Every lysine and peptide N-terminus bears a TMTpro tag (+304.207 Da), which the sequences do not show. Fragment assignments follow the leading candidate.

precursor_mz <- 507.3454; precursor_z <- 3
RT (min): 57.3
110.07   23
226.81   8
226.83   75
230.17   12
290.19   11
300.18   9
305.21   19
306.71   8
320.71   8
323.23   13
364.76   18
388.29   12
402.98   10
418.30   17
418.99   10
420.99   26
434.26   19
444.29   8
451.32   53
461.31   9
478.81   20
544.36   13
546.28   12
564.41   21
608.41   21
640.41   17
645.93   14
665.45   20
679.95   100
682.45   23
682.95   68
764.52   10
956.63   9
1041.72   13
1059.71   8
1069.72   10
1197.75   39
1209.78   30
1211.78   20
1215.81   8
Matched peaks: 451.32 y1, 564.41 y2, 665.45 y3, 764.52 y4, 1059.71 y7, 461.31 b1, 956.63 b6, 478.81 b6++, 1069.72 b7, 1041.72 y7-H2O, 640.41 b3-NH3, 320.71 b3-NH3++, 305.21 intact tag
Leading candidate: RPVVVTLK - very high, 98%
Mods: only the fixed ones
Calculated mass: 1519.0107 Da
Precursor error: +2.4 ppm
Share of listed intensity explained: 26%
Backbone bonds with an ion: 5 of 7
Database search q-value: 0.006
Protein's organism: Bdellovibrio bacteriovorus
Precursor neutral mass: 1519.014 Da
Residues whose order the peaks leave open: P2-V4

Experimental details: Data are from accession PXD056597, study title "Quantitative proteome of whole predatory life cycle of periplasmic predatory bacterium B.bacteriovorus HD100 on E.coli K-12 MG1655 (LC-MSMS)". organism=Bdellovibrio bacteriovorus HD100. Recorded for this sample: strain: HD100 and K-12 MG1655; material: cell pellet; genotype: wild type; medium: Ca/HEPES buffer. Proteins were cut into peptides with trypsin. Spectra were acquired on Orbitrap Fusion Lumos.